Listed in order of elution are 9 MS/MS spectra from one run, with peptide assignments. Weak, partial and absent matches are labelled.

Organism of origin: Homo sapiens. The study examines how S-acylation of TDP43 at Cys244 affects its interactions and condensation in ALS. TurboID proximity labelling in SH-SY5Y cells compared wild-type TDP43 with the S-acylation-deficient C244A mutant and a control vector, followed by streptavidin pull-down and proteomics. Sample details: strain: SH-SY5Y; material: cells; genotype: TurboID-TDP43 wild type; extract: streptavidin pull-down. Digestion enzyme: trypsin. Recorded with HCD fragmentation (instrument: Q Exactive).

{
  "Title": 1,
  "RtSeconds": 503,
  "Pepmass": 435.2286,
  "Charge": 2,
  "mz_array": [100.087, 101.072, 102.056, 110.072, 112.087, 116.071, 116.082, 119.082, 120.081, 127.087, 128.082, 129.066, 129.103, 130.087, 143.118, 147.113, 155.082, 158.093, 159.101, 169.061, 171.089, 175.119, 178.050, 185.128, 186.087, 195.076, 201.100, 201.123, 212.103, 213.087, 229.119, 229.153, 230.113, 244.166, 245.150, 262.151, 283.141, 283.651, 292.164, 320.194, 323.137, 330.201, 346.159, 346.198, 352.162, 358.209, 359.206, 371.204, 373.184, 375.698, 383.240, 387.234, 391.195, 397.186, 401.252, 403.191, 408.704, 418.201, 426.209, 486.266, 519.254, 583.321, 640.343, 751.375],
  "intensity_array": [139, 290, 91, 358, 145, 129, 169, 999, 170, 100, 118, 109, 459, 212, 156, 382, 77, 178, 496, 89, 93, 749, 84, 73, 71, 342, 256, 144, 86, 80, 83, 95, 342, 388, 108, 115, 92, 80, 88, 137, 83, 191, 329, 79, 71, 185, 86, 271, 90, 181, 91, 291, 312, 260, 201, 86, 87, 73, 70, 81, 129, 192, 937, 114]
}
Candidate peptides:
  TQGPQNPK: high
Modifications: none | Cleavage: one end was not made by the enzyme
Annotated peaks:
| m/z | ion |
|---|---|
| 640.343 | y6 |
| 129.103 | y1-H2O |
| 244.166 | y2 |
| 147.113 | y1 |
| 230.113 | b2 |
| 101.072 | immonium Q |
| 397.186 | int GPQN |
| 130.087 | y1-NH3 |
| 583.321 | y5 |
| 358.209 | y3 |
| 751.375 | y7-NH3 |
| 283.141 | int QGP |
| 292.164 | y5 2+ |
| 212.103 | b2-H2O |
| 486.266 | y4 |
| 283.651 | y5-NH3 2+ |
| 213.087 | b2-NH3 |

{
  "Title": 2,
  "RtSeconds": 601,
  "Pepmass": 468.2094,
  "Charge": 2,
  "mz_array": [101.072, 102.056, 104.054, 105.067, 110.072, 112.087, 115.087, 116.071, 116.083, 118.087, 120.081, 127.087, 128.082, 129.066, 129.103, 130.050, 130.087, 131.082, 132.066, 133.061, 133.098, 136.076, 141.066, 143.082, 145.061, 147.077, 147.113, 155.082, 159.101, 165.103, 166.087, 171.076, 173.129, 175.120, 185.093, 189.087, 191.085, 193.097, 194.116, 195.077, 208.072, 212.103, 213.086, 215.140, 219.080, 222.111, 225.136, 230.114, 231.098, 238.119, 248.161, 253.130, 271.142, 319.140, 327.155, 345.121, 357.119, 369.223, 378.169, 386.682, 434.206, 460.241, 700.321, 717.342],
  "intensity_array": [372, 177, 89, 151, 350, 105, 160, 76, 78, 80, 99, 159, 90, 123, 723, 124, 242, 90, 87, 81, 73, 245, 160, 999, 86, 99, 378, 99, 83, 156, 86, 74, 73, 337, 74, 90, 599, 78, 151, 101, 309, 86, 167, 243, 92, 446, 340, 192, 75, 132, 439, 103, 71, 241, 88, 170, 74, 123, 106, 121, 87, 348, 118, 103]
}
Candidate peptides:
  SMQEPDTK: fairly high
Modifications: none | Cleavage: one end was not made by the enzyme
Annotated peaks:
| m/z | ion |
|---|---|
| 129.103 | y1-H2O |
| 191.085 | a2 |
| 222.111 | y4-NH3 2+ |
| 248.161 | y2 |
| 147.113 | y1 |
| 101.072 | immonium Q |
| 460.241 | y4 |
| 130.087 | y1-NH3 |
| 319.140 | a3 |
| 102.056 | immonium E |
| 700.321 | y6-NH3 |
| 717.342 | y6 |
| 219.080 | b2 |
| 104.054 | immonium M |

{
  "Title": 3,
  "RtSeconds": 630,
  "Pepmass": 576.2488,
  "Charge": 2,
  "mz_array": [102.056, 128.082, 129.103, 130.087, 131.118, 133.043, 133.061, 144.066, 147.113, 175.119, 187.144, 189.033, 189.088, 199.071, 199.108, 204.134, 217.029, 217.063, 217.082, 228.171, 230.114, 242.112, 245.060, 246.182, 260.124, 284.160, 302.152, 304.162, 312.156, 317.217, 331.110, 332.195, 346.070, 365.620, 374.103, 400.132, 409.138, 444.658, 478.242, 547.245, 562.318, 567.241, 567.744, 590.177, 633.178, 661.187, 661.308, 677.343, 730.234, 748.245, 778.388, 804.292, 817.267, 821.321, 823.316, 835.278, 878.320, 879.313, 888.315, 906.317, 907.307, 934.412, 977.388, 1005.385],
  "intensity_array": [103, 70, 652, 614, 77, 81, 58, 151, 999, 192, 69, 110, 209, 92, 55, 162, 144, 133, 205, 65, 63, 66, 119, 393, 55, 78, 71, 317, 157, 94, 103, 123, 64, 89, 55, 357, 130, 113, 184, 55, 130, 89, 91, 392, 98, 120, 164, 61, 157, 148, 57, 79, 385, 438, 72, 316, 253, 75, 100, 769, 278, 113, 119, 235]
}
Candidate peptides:
  M[+15.9949]D[-18.0106]ETDASSAVK: medium
  M[+15.9949]DE[-18.0106]TDASSAVK: very low
Annotated peaks under the best match:
| m/z | ion |
|---|---|
| 147.113 | y1 |
| 906.317 | b9 |
| 129.103 | y1-H2O |
| 130.087 | y1-NH3 |
| 246.182 | y2 |
| 590.177 | b5 |
| 817.267 | b8-H2O |
| 835.278 | b8 |
| 878.320 | a9 |
| 1005.385 | b10 |
| 189.088 | int TD-CO |
| 217.082 | int TD |
| 730.234 | b7-H2O |
| 748.245 | b7 |
| 217.063 | a2 |
| 562.318 | y6 |
| 977.388 | a10 |
| 245.060 | b2 |
| 102.056 | immonium E |
| 888.315 | b9-H2O |
| 317.217 | y3 |
| 199.071 | int TD-H2O |
| 567.744 | precursor-H2O 2+ M+1 |
| 567.241 | precursor-H2O 2+ |
| 228.171 | y2-H2O |
| 677.343 | y7 |
| 778.388 | y8 |
| 374.103 | b3 |

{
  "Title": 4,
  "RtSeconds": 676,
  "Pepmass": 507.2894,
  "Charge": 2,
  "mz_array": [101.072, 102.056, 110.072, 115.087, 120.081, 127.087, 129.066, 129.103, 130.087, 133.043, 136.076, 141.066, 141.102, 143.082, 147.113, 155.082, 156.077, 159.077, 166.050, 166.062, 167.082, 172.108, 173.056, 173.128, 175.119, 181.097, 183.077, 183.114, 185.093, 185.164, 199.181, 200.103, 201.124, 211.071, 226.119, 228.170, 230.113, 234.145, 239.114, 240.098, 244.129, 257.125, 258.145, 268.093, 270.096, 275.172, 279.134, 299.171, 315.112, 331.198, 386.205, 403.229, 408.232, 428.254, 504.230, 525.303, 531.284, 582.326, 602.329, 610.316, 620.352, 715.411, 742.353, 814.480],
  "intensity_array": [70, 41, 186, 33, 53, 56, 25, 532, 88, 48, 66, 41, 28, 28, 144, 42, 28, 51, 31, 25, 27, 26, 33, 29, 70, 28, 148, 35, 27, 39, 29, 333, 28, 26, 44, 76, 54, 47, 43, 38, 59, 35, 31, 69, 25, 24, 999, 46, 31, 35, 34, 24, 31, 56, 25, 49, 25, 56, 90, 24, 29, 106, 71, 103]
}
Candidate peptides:
  AQVLAQQQK: high
Modifications: none | Cleavage: one end was not made by the enzyme
Annotated peaks:
| m/z | ion |
|---|---|
| 129.103 | y1-H2O |
| 200.103 | b2 |
| 183.077 | b2-NH3 |
| 147.113 | y1 |
| 715.411 | y6 |
| 814.480 | y7 |
| 602.329 | y5 |
| 130.087 | y1-NH3 |
| 101.072 | immonium Q |
| 299.171 | b3 |
| 386.205 | y3-NH3 |
| 258.145 | y2-NH3 |
| 172.108 | a2 |
| 531.284 | y4 |
| 275.172 | y2 |
| 403.229 | y3 |

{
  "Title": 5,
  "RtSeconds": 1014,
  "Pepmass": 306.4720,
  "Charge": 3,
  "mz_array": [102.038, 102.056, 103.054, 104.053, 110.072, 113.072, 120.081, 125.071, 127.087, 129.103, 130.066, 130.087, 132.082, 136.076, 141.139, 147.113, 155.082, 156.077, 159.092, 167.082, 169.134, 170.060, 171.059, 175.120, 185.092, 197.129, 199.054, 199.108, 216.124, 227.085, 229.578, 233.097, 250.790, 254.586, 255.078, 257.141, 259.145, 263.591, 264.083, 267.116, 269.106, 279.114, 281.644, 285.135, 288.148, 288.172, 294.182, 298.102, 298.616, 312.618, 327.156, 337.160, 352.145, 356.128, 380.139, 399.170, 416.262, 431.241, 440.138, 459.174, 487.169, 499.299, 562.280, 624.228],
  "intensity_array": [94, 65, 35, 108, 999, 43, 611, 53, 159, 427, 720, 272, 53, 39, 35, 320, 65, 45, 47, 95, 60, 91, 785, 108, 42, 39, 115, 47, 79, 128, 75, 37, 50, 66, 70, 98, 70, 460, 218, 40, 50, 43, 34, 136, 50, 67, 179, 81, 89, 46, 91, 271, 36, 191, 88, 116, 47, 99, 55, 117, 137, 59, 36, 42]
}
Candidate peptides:
  M[+15.9949]PE[-18.0106]MHFK: fairly high
Modifications: oxidation on M1 and dehydration on E3
Annotated peaks:
| m/z | ion |
|---|---|
| 110.072 | immonium H |
| 120.081 | immonium F |
| 129.103 | y1-H2O |
| 147.113 | y1 |
| 130.087 | y1-NH3 |
| 337.160 | y5 2+ |
| 356.128 | b3 |
| 294.182 | y2 |
| 487.169 | b4 |
| 227.085 | b2-H2O |
| 459.174 | a4 |
| 104.053 | immonium M |
| 431.241 | y3 |
| 380.139 | int E[-18.0106]MH |
| 216.124 | y3 2+ |
| 312.618 | b5 2+ |
| 624.228 | b5 |
| 562.280 | y4 |
| 281.644 | y4 2+ |

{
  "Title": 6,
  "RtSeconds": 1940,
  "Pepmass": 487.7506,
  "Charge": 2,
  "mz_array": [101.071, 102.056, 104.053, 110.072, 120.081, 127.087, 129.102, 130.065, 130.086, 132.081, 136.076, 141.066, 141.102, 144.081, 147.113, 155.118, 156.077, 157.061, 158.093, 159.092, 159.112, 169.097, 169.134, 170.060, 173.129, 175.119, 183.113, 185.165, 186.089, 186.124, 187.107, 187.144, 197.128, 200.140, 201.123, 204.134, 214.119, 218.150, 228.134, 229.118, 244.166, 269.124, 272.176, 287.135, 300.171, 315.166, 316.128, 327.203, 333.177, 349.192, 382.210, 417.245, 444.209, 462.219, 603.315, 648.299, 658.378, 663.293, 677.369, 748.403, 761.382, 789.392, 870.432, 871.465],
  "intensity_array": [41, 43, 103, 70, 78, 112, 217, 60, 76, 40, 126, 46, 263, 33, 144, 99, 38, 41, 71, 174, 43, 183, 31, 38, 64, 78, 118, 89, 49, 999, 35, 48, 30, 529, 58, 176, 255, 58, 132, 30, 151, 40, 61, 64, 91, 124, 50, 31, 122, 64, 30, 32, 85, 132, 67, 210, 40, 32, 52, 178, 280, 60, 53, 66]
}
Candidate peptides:
  NVLWEEGK: high
Modifications: none | Cleavage: one end was not made by the enzyme
Annotated peaks:
| m/z | ion |
|---|---|
| 186.124 | a2 |
| 761.382 | y6 |
| 214.119 | b2 |
| 129.102 | y1-H2O |
| 648.299 | y5 |
| 204.134 | y2 |
| 159.092 | immonium W |
| 147.113 | y1 |
| 462.219 | y4 |
| 315.166 | y3-H2O |
| 333.177 | y3 |
| 300.171 | int LW |
| 444.209 | y4-H2O |
| 130.086 | y1-NH3 |
| 272.176 | int LW-CO |
| 316.128 | int WE |
| 102.056 | immonium E |
| 187.107 | y2-NH3 |
| 327.203 | b3 |

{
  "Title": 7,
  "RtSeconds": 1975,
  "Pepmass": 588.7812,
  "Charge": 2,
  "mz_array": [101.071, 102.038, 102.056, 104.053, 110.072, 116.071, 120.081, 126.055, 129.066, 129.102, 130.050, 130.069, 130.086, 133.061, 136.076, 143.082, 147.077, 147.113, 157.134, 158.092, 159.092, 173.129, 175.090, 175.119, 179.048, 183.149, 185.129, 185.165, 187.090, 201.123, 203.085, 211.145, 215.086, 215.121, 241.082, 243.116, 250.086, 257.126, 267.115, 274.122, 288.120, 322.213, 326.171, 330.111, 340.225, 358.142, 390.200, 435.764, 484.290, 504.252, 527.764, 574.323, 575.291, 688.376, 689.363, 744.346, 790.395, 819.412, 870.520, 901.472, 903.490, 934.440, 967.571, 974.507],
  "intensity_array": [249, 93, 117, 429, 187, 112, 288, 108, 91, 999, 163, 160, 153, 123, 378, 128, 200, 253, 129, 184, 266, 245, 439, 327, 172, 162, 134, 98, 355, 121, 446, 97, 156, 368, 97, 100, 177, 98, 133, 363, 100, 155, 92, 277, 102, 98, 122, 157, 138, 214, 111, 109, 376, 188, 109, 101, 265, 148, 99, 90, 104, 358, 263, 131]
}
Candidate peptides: not identified

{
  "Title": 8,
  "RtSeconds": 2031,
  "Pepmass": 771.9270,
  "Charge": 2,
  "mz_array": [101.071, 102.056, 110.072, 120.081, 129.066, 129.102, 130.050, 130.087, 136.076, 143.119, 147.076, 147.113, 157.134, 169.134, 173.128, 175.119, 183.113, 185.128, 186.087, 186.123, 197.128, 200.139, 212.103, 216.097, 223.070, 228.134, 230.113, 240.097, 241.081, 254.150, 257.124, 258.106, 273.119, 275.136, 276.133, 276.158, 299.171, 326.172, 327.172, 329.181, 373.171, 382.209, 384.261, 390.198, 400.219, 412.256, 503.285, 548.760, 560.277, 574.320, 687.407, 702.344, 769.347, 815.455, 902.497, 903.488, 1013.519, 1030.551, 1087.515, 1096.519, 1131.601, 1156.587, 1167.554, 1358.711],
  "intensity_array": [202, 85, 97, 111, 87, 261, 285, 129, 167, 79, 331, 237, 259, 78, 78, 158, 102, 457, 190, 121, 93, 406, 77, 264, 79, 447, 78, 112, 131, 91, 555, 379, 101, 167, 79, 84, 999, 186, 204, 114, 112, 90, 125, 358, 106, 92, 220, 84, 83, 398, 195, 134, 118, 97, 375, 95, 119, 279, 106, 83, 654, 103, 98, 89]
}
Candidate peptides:
  LANLTQSQIALNEK: high
Modifications: none | Cleavage: one end was not made by the enzyme
Annotated peaks:
| m/z | ion |
|---|---|
| 299.171 | b3 |
| 1131.601 | y10 |
| 185.128 | b2 |
| 228.134 | int NL |
| 200.139 | int NL-CO |
| 574.320 | y5 |
| 902.497 | y8 |
| 390.198 | y3 |
| 1030.551 | y9 |
| 216.097 | int QS |
| 129.102 | y1-H2O |
| 157.134 | a2 |
| 147.113 | y1 |
| 503.285 | y4 |
| 101.071 | immonium Q |
| 687.407 | y6 |
| 186.087 | int AN |
| 130.087 | y1-NH3 |
| 384.261 | a4 |
| 1013.519 | y9-NH3 |
| 329.181 | int NLT |
| 373.171 | y3-NH3 |
| 400.219 | int ANLT |
| 815.455 | y7 |
| 412.256 | b4 |
| 1358.711 | y12 |
| 102.056 | immonium E |
| 276.158 | y2 |
| 230.113 | int TQ |
| 212.103 | int TQ-H2O |

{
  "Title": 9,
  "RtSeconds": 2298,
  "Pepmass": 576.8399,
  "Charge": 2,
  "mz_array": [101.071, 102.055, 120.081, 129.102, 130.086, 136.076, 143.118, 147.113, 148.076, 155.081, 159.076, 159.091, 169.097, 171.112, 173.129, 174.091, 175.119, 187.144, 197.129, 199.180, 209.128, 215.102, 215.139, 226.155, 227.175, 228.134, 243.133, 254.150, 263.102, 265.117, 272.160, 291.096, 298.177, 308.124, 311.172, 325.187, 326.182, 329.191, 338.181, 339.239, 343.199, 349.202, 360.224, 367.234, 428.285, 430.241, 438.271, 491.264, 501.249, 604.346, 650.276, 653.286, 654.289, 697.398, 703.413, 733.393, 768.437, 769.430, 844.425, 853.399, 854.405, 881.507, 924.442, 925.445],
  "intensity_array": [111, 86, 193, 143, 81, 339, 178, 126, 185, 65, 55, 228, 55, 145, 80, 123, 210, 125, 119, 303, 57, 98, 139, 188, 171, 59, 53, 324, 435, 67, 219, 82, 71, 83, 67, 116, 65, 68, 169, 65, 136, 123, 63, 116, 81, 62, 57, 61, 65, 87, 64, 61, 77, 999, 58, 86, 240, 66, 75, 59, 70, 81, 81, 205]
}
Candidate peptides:
  GLTLAPGLSPAR: high
Modifications: none
Annotated peaks:
| m/z | ion |
|---|---|
| 697.398 | y7 |
| 254.150 | b3-H2O |
| 768.437 | y8 |
| 272.160 | b3 |
| 175.119 | y1 |
| 143.118 | a2 |
| 171.112 | b2 |
| 349.202 | y7 2+ |
| 367.234 | b4-H2O |
| 298.177 | int LSP |
| 326.182 | y3-NH3 |
| 430.241 | y4 |
| 438.271 | b5-H2O |